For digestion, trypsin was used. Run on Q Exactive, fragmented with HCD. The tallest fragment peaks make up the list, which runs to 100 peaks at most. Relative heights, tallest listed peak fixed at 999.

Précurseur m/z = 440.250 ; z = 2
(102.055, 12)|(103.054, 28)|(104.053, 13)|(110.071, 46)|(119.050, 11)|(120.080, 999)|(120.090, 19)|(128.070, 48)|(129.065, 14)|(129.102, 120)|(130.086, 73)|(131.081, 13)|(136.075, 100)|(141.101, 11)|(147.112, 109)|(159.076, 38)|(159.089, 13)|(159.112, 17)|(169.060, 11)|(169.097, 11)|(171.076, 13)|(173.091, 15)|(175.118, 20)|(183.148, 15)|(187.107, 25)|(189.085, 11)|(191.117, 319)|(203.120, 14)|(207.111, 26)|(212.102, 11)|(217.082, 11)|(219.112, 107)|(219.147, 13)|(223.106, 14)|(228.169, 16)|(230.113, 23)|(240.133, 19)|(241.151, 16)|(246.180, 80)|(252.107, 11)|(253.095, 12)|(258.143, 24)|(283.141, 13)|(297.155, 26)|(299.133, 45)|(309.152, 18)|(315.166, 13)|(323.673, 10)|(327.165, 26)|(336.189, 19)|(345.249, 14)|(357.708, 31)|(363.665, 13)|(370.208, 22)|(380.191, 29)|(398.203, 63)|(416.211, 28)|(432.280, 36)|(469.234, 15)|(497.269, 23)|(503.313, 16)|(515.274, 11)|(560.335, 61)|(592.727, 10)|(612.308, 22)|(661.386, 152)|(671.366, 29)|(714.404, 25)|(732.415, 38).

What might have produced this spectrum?
FATGASVVK (very high, 99%)

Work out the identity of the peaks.
120.080 [F immonium] | 191.117 [a2] | 661.386 [y7] | 129.102 [y1-H2O] | 147.112 [y1] | 219.112 [b2] | 246.180 [y2] | 130.086 [y1-NH3] | 560.335 [y6] | 732.415 [y8] | 159.076 [internal-TG] | 432.280 [y4] | 357.708 [y8-H2O 2+] | 714.404 [y8-H2O] | 187.107 [internal-SV] | 258.143 [internal-ASV] | 230.113 [internal-ATG] | 240.133 [internal-ASV-H2O] | 159.112 [internal-SV-CO] | 228.169 [y2-H2O] | 503.313 [y5] | 173.091 [internal-AT] | 129.065 [internal-GA] | 345.249 [y3] | 315.166 [internal-GASV] | 131.081 [internal-TG-CO] | 212.102 [internal-ATG-H2O] | 169.097 [internal-SV-H2O]

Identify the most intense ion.
The ion at m/z 120.080 is F immonium, corresponding to the immonium ion of phenylalanine.

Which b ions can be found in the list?
b2.